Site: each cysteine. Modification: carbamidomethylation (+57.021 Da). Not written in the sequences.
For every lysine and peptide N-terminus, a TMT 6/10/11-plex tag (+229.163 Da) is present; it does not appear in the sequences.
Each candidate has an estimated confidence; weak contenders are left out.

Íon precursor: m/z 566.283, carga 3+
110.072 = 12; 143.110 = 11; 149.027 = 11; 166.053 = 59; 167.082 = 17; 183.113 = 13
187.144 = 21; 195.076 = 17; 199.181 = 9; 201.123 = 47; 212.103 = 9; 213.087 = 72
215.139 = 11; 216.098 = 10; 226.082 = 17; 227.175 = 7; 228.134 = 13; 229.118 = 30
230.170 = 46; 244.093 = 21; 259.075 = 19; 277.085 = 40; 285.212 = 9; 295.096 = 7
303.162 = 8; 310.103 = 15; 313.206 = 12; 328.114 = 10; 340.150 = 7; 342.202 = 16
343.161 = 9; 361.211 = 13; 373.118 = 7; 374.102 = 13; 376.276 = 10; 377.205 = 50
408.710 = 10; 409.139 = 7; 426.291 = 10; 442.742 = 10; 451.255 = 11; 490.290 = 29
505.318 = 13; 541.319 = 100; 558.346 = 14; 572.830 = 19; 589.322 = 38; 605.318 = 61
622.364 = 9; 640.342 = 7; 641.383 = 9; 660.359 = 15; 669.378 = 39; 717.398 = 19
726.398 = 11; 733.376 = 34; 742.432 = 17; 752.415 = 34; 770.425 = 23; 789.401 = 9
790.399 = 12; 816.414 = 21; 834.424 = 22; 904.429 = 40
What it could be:
1. M[+15.9949]LDQTLLDLNEM[+15.9949] (confidence 99%)
PTMs: oxidation on M1 and oxidation on M12; Elemental formula: C68[13C]4H122N15[15N]O26S2; Calculated mass: 1695.8262 Da; Backbone bonds with an ion: 8 of 11; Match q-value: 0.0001; Neutral mass: 1695.827 Da; Stretches of unproven order: L6-L9
Annotated peaks: y1 at 166.053 | intact tag at 230.170 | y2-H2O at 277.085 | y2 at 295.096 | LLD internal at 342.202 | DLN internal at 343.161 | b1 at 377.205 | y3 at 409.139 | b2-CH4SO at 426.291 | b2 at 490.290 | b3-CH4SO at 541.319 | b3 at 605.318 | b4-CH4SO at 669.378 | b4 at 733.376 | b5-CH4SO at 770.425 | b5-H2O at 816.414 | b5 at 834.424

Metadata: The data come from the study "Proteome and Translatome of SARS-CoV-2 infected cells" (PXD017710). The analysed material came from Homo sapiens. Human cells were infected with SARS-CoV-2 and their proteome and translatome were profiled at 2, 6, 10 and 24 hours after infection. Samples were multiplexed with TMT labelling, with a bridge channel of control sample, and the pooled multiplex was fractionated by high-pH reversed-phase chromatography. Sample conditions: run type: fraction series; material: cells; fraction: 3. Enzyme used for proteolysis: trypsin. For these measurements the instrument was Q Exactive HF and fragmentation was done by HCD.